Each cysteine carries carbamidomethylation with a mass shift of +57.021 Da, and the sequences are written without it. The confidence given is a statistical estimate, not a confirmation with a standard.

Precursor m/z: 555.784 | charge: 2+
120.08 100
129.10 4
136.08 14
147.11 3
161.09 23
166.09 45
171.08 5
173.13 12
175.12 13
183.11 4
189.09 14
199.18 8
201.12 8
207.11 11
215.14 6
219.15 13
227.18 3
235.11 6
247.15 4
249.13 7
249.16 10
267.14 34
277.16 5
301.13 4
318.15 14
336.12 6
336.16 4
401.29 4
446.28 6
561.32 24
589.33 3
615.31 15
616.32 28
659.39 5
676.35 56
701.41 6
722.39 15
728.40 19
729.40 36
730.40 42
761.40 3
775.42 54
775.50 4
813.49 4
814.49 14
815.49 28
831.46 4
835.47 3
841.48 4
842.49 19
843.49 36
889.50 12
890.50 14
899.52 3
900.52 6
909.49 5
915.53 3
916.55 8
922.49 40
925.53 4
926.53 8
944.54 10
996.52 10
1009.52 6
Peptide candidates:
  TSFVDCLIR | firm
Modifications: only the fixed ones | Chemical formula: C48H79N13O15S | Calculated monoisotopic mass: 1109.5539 Da | Matched intensity: 38% | Cleavages seen: 7 of 8 | Protein's organism: Trichoplusia ni | Precursor neutral mass: 1109.553 Da
Fragment ions:
| m/z | ion |
|---|---|
| 175.12 | y1 |
| 401.29 | y3 |
| 561.32 | y4 |
| 676.35 | y5 |
| 775.42 | y6 |
| 922.49 | y7 |
| 1009.52 | y8 |
| 189.09 | b2 |
| 336.16 | b3 |
| 171.08 | b2-H2O |
| 318.15 | b3-H2O |
| 161.09 | a2 |
| 120.08 | F immonium |

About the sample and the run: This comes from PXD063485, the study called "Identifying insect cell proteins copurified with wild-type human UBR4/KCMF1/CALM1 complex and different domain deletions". Organism: Trichoplusia ni. Sample details: strain: High Five cells; material: purified recombinant human UBR4/KCMF1/CALM1 complex with copurified insect proteins; extract: HisTrap affinity and size-exclusion purification. Protein cleavage by trypsin. MS instrument: Orbitrap Exploris 480 | fragmentation: HCD.